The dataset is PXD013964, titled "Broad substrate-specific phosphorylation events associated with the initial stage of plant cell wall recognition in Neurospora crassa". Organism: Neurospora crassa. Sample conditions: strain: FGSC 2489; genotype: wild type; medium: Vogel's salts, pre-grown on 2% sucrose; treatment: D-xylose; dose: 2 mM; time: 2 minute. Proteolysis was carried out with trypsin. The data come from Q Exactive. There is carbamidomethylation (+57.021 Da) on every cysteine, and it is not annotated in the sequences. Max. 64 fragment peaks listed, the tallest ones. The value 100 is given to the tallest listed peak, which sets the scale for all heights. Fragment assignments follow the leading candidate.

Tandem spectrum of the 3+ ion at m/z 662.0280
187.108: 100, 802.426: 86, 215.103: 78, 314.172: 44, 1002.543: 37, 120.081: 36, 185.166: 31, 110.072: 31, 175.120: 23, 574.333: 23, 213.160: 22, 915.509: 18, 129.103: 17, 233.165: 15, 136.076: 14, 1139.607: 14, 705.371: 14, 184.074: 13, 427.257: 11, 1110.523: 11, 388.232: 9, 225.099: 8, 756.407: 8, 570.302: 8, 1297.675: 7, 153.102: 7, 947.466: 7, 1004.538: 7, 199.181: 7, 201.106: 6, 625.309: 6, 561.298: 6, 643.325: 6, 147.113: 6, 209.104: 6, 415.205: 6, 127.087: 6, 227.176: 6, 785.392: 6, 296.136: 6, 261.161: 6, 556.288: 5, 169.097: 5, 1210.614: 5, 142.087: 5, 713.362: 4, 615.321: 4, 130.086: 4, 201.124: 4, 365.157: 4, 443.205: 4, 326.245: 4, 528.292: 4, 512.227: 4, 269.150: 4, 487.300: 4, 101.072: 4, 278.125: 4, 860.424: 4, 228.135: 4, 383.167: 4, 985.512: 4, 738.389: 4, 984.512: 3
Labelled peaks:
175.12 → y1
388.23 → y3
487.30 → y4
574.33 → y5
705.37 → y6
802.43 → y7
915.51 → y8
1002.54 → y9
1139.61 → y10
570.30 → y10²⁺
1297.68 → y12
215.10 → b2
314.17 → b3
427.26 → b4
785.39 → y7-NH3
985.51 → y9-NH3
561.30 → y10-H2O²⁺
187.11 → a2
185.17 → int(VL-CO)
199.18 → int(LL-CO)
201.12 → int(SL)
209.10 → int(AH)
213.16 → int(VL)
225.10 → int(HS)
227.18 → int(LL)
233.17 → int(LF-CO)
261.16 → int(LF)
278.13 → int(SAH-H2O)
296.14 → int(SAH)
326.25 → int(VLL)
383.17 → int(SAHS)
415.21 → int(PMSV)
443.21 → int(FSAH)
110.07 → imm H
120.08 → imm F
Best match: DVVLLFSAHSLPMSVVNR (almost certain)
Precursor error: +0.5 ppm
Intensity explained: 79%
Cleavages seen: 13 of 17
Organism: Neurospora crassa
Measured neutral mass: 1983.062 Da
Order taken from the database: D1-V2, L5-F6, S7-A8, V16-N17